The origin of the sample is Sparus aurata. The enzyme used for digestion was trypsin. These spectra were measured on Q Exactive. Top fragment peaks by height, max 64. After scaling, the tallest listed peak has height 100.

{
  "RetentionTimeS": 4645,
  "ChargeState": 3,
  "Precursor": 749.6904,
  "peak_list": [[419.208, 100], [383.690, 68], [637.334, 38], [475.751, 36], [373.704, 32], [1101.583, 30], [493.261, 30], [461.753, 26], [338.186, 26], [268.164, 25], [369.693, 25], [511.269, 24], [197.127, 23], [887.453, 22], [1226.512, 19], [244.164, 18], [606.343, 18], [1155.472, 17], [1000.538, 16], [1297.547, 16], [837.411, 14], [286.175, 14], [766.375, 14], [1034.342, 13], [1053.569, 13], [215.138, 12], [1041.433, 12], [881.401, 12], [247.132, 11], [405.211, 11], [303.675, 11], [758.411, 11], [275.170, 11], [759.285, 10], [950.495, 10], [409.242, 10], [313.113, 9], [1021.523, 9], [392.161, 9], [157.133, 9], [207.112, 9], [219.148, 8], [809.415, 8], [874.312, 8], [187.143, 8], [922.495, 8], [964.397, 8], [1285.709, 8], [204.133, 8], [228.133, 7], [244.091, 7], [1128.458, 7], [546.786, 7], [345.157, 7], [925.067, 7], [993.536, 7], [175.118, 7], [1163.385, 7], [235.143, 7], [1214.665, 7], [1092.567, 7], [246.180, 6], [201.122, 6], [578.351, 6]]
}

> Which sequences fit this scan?
  RQAHLC[Carbamidomethyl]ALAANC[Carbamidomethyl]DEPMYVK [99%]

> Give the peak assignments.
{"y2": 246.18, "y3": 409.24, "y5": 637.33, "y7": 881.40, "y8": 1041.43, "y9": 1155.47, "y10": 1226.51, "y11": 1297.55, "b4": 493.26, "b4^2": 247.13, "b5": 606.34, "b5^2": 303.68, "b6": 766.38, "b6^2": 383.69, "b7": 837.41, "b7^2": 419.21, "b8": 950.50, "b8^2": 475.75, "b9": 1021.52, "b9^2": 511.27, "b10": 1092.57, "b10^2": 546.79, "a5": 578.35, "a7": 809.42, "a8": 922.50, "a9": 993.54, "int. LC[Carbamidomethyl]A": 345.16, "int. PMY": 392.16}

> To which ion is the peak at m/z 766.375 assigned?
m/z 766.375 is labelled b6, which refers to the first 6 residues (RQAHLC), charge 1+.